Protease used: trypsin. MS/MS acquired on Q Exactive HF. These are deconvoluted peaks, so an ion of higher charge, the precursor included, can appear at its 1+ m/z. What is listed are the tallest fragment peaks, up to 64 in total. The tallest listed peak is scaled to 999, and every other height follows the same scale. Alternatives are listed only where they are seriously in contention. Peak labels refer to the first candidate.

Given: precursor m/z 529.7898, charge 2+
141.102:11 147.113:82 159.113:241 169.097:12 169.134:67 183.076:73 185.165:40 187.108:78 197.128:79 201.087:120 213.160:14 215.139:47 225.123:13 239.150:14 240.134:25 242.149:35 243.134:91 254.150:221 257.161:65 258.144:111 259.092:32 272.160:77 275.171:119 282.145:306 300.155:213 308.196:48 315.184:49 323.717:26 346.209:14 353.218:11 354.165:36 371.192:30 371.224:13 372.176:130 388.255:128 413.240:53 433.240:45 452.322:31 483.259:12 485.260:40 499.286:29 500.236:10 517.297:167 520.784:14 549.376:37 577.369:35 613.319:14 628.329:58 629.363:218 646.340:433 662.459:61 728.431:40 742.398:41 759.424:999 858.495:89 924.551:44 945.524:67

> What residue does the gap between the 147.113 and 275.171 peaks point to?
Spacing 128.058 -> glutamine (Q), residue mass 128.059.

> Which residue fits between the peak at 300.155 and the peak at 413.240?
The residue matching the gap of 113.085 is leucine or isoleucine (L/I), residue mass 113.084.

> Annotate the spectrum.
y1 at 147.113, int(SV-CO) at 159.113, int(SV-H2O) at 169.097, b2-H2O at 183.076, int(VL-CO) at 185.165, int(SV) at 187.108, b2 at 201.087, int(VL) at 213.160, int(LE-CO) at 215.139, int(LE-H2O) at 225.123, int(LQ) at 242.149, int(LE) at 243.134, y2-H2O at 257.161, y2-NH3 at 258.144, int(EE) at 259.092, a3 at 272.160, y2 at 275.171, b3-H2O at 282.145, b3 at 300.155, int(LEE-H2O) at 354.165, int(ELQ) at 371.192, y3-NH3 at 371.224, int(LEE) at 372.176, y3 at 388.255, b4 at 413.240, int(LEEL) at 485.260, y4-H2O at 499.286, int(EELQ) at 500.236, y4 at 517.297, precursor-H2O^2 at 520.784, y5-H2O at 628.329, y5 at 646.340, y6-NH3 at 742.398, y6 at 759.424, y7 at 858.495, y8 at 945.524

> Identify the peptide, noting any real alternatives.
(+42.01)-ASVLEELQK
ID confidence: 99%
Other candidates: n/a

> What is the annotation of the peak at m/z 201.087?
m/z: 201.087 | Ion: b2 | Description: the first 2 residues (AS), charge 1+

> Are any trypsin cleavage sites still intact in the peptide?
Count: 0.

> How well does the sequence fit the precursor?
The calculated m/z equals 529.7900; accordingly, the error equals -0.5 ppm.